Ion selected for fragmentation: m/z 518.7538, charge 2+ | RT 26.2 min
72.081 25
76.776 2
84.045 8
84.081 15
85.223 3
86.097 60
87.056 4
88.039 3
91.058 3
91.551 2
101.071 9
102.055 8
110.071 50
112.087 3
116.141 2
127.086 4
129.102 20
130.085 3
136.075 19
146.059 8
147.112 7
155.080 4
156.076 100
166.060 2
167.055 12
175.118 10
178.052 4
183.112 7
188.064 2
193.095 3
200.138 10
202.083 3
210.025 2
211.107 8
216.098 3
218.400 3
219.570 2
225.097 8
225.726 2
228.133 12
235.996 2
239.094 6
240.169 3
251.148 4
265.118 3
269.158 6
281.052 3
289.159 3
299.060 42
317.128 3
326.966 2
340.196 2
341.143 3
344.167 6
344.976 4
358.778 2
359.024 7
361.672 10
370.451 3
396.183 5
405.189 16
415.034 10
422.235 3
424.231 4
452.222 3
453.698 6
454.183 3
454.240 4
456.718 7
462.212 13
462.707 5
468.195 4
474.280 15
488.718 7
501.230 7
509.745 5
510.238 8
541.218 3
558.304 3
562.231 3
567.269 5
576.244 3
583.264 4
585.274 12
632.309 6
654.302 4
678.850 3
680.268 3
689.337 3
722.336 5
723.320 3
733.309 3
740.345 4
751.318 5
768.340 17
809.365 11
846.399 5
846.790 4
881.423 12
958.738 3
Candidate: LNSHMNALH (0.99)
Modified residues: none; Theoretical neutral mass: 1035.4920 Da; Precursor mass error: +1.0 ppm; Matched intensity: 51%; Cleavages seen: 8 of 8; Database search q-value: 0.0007; Organism: Homo sapiens; Observed mass: 1035.493 Da; Specificity: one end was not made by the enzyme; Stretches of unproven order: none
Annotation: 156.08 = y1 | 86.10 = L/I immonium | 110.07 = H immonium | 768.34 = b7 | 405.19 = y7 2+ | 462.21 = y8 2+ | 228.13 = b2 | 585.27 = y5 | 881.42 = b8 | 809.37 = y7 | 200.14 = a2 | 361.67 = y6 2+ | 510.24 = precursor-NH3 2+ | 211.11 = b2-NH3 | 225.10 = int. SH | 453.70 = y8-NH3 2+ | 269.16 = y2 | 509.75 = precursor-H2O 2+ | 722.34 = y6 | 751.32 = b7-NH3 | 396.18 = y7-H2O 2+ | 87.06 = N immonium | 251.15 = y2-H2O | 454.24 = y4 | 740.35 = a7 | 424.23 = a4 | 583.26 = b5 | 317.13 = int. MNA | 454.18 = int. HMNA | 452.22 = b4 | 680.27 = b6-NH3 | 202.08 = int. NS | 340.20 = y3

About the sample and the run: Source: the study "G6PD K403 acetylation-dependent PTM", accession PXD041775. Source organism: Homo sapiens. Proteins were digested with trypsin. MS instrument: Q Exactive | fragmentation: HCD.